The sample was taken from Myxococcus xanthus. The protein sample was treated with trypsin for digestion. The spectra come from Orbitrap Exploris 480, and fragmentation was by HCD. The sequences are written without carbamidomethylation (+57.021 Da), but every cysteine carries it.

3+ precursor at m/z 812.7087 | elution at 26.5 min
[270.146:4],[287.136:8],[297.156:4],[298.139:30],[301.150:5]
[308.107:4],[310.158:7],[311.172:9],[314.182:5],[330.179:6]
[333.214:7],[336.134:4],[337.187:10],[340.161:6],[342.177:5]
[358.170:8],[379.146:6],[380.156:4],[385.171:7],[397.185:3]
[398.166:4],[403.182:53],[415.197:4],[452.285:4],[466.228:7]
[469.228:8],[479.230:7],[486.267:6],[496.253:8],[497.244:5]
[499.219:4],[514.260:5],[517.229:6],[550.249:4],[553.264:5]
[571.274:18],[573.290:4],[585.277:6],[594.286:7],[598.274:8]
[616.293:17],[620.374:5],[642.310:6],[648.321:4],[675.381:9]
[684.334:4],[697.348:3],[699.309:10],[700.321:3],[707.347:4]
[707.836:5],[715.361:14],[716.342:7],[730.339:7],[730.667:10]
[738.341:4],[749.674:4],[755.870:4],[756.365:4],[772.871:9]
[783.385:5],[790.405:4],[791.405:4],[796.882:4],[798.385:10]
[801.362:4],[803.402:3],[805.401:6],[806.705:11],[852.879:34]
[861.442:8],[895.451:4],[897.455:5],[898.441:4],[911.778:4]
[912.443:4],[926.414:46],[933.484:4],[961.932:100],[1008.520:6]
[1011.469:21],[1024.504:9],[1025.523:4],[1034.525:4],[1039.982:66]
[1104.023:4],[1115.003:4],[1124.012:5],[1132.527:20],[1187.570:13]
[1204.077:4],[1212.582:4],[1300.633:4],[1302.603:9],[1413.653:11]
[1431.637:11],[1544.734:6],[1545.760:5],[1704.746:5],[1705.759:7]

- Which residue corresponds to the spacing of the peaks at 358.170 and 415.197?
  Between the peaks lies a gap of 57.027, matching glycine (G), for which the residue mass is 57.021.

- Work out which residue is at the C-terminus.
  K, that is, lysine.

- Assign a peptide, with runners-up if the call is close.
  ATGQGVAFCIEDYYADRGESVK
Reliability: confident, 99%
Next best: nothing close

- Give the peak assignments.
  333.21 → y3
675.38 → y6
790.41 → y7
861.44 → y8
1024.50 → y9
1187.57 → y10
594.29 → y10²⁺
1302.60 → y11
1431.64 → y12
1544.73 → y13
772.87 → y13²⁺
1704.75 → y14
852.88 → y14²⁺
926.41 → y15²⁺
961.93 → y16²⁺
1011.47 → y17²⁺
1039.98 → y18²⁺
1104.02 → y19²⁺
1132.53 → y20²⁺
358.17 → b4
415.20 → b5
514.26 → b6
585.28 → y10-H2O²⁺
1413.65 → y12-H2O
1124.01 → y20-NH3²⁺
340.16 → b4-H2O
397.19 → b5-H2O
398.17 → b5-NH3
496.25 → b6-H2O
497.24 → b6-NH3
330.18 → a4
486.27 → a6
806.71 → parent-H2O³⁺
287.14 → int(TGQ)
308.11 → int(FC)
342.18 → int(GQGV)
379.15 → int(AFC)
1705.76 → y14 iso1

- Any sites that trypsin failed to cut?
  After R17; 1 in total.

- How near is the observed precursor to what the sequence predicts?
  m/z (calc) = 812.7094; error = -0.8 ppm.